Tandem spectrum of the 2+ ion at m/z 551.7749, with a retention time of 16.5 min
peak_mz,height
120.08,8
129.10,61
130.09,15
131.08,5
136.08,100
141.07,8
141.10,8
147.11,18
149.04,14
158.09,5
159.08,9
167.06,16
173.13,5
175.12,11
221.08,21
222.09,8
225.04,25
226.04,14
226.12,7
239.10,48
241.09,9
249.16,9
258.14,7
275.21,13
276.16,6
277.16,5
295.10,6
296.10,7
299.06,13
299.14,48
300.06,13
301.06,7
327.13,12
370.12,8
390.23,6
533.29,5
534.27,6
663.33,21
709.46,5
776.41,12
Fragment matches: [(147.11, "y1"), (275.21, "y2"), (390.23, "y3"), (663.33, "y6"), (776.41, "y7"), (327.13, "b2"), (129.10, "y1-H2O"), (130.09, "y1-NH3"), (299.14, "a2"), (136.08, "immonium Y")]
Candidate: YYISADDKK 0.99
Precursor error: +0.9 ppm; Intensity explained: 49%

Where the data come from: Recorded for this sample: organism: Clostridium kluyveri-dominated enrichment culture; material: cell pellet; medium: mineral medium. The digestion used trypsin. The fragmentation method was HCD, and the measurements were made on Q Exactive.